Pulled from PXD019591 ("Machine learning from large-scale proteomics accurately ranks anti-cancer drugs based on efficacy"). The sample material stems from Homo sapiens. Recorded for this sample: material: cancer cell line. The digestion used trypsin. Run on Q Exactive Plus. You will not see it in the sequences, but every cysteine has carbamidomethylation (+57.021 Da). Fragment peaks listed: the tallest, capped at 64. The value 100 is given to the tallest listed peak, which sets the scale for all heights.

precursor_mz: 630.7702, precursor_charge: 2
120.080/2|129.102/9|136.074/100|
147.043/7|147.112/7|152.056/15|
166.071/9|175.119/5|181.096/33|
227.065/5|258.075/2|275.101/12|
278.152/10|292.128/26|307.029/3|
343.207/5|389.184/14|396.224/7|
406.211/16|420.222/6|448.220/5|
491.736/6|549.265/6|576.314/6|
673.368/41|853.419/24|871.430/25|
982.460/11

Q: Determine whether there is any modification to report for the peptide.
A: Yes - phosphorylation on S4.

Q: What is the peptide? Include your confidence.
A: YQES(+79.97)PGIQMK
Confidence in the match: 0.99
Other candidates: n/a

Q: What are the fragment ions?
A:
immonium Y	136.074
y6	673.368
b2	292.128
y8-H3PO4	871.430
y3	406.211
y3-NH3	389.184
b2-NH3	275.101
y2	278.152
y1-H2O	129.102
y1	147.112
internal PGIQ	396.224
y5	576.314

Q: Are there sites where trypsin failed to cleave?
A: No site was missed.